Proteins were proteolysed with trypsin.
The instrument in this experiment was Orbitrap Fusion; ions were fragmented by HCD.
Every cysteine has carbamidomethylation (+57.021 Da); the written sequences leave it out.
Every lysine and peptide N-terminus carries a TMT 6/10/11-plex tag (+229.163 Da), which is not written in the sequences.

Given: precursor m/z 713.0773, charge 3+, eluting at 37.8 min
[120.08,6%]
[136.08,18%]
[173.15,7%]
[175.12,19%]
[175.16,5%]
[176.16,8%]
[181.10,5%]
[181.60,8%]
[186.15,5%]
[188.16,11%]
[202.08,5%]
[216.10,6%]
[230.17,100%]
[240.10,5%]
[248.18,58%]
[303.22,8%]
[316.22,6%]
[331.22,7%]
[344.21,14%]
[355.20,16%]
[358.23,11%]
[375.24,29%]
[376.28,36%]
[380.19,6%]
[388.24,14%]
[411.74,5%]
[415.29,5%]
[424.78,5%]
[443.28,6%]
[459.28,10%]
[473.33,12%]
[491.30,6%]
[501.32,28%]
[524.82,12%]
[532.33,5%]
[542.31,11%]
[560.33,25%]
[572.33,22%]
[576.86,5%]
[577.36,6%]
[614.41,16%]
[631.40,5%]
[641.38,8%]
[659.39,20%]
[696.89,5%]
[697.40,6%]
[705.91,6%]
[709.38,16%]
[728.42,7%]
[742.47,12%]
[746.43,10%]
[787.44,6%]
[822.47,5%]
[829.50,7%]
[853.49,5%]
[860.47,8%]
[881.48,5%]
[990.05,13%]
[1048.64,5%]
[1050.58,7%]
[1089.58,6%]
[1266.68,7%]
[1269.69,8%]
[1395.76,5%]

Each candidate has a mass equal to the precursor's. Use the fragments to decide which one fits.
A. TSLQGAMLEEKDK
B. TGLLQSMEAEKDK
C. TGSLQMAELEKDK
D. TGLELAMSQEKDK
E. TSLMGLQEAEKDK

It's B: TGLLQSMEAEKDK.

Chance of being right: 0.99
Fragment assignments: 230.17 [intact tag], 303.22 [a1], 331.22 [b1], 376.28 [y1], 388.24 [b2], 424.78 [y3^2+], 473.33 [a3], 491.30 [y2], 501.32 [b3], 524.82 [y5^2+], 614.41 [b4], 742.47 [b5], 829.50 [b6], 881.48 [b12^2+], 1048.64 [y5], 1089.58 [b8], 1395.76 [y8]